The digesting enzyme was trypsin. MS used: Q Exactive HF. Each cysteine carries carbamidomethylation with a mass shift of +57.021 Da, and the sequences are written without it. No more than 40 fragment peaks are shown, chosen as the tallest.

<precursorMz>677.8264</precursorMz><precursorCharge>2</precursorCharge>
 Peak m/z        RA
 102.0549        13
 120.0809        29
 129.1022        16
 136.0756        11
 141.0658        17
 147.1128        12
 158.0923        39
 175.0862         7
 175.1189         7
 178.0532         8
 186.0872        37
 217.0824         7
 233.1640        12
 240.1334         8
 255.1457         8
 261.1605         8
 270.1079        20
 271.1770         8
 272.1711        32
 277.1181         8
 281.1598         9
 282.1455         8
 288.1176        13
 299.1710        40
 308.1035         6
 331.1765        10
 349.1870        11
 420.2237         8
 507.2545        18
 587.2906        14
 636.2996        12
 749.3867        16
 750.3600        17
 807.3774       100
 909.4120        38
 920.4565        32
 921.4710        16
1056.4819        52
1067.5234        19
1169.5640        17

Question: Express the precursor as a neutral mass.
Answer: 1353.638 Da, calculated as (m/z − 1.00728) × 2.

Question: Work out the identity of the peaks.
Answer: 175.12 y1, 272.17 y2, 587.29 y4, 750.36 y5, 807.38 y6, 920.46 y7, 1067.52 y8, 288.12 b3, 158.09 y1-NH3, 255.15 y2-NH3, 141.07 b2-H2O, 270.11 b3-H2O, 217.08 internal-SE, 233.16 internal-FL-CO, 261.16 internal-FL, 277.12 internal-EF, 102.05 immonium E, 120.08 immonium F, 136.08 immonium Y

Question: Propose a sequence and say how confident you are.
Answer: ASEFLGYWEPR
Chance of being right: 99%
Other contenders: none close

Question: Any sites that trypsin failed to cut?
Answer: No missed cleavages.

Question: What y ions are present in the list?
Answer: y1, y2, y4, y5, y6, y7 and y8.

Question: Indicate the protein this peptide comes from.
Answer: Coagulation factor V (F5, P12259), residues 1925 to 1935.